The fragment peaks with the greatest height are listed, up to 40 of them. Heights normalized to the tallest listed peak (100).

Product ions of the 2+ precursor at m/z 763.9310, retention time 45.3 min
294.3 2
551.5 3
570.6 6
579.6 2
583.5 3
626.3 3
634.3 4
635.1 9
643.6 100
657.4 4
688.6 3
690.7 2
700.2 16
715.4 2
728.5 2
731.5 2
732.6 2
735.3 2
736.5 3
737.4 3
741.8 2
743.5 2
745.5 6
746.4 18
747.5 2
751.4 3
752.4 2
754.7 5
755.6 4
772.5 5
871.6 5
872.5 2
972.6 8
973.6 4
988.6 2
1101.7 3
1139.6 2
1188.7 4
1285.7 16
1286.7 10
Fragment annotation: 772.5 y6 | 871.6 y7 | 972.6 y8 | 1101.7 y9 | 551.5 y9^2+ | 1188.7 y10 | 1285.7 y11 | 700.2 y12^2+ | 643.6 y11^2+ or y5 | 872.5 y7 isotope | 973.6 y8 isotope | 1286.7 y11 isotope
Peptide: GALPSETVENLLRK, 99%
Modifications: none
Theoretical neutral mass: 1525.8464 Da
Precursor mass error: +0.7 ppm
Intensity explained: 63%
Taxon: Chlamydomonas reinhardtii
Measured neutral mass: 1525.847 Da
Order not fixed by the main ion series: G1-A2, E9-K14

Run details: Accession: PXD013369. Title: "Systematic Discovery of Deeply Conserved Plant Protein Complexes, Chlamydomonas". Species sampled: Chlamydomonas reinhardtii. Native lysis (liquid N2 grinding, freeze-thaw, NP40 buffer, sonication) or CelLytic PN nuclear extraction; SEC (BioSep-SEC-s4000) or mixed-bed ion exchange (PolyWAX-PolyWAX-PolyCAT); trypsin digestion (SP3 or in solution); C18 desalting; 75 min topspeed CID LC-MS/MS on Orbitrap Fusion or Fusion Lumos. The sample: run type: fraction series; material: whole cells; fraction: 50. Proteolysis: trypsin. Tandem mass spectra were obtained by CID. Fragment masses are of low resolution, good to about 0.5 m/z.